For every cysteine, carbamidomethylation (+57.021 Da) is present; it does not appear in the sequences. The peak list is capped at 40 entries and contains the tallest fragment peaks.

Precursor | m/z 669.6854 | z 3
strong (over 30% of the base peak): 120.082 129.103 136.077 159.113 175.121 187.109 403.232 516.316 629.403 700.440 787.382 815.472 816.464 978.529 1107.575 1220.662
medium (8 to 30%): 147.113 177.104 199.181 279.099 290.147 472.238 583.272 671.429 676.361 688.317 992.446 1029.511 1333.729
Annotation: 516.316 = y4 | 175.121 = y1 | 700.440 = y6 | 403.232 = y3 | 815.472 = y7 | 629.403 = y5 | 136.077 = immonium Y | 1220.662 = y10 | 1107.575 = y9 | 978.529 = y8 | 187.109 = b2 | 159.113 = a2 | 787.382 = b7 | 1333.729 = y11 | 1029.511 = b9 | 290.147 = y2 | 279.099 = int(YD)
Shortlist:
  VSEDDKLIEYDALLLDR (confidence 99%)
Chemical formula: C88H143N21O32; Error: +6.8 ppm; Matched intensity: 82%; Bond coverage: 12 of 16; Neutral mass: 2006.034 Da

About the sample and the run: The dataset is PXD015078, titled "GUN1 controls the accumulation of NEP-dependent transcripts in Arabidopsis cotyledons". Species of origin: Arabidopsis thaliana. Proteolysis was carried out with trypsin. The mass spectrometer was Q Exactive.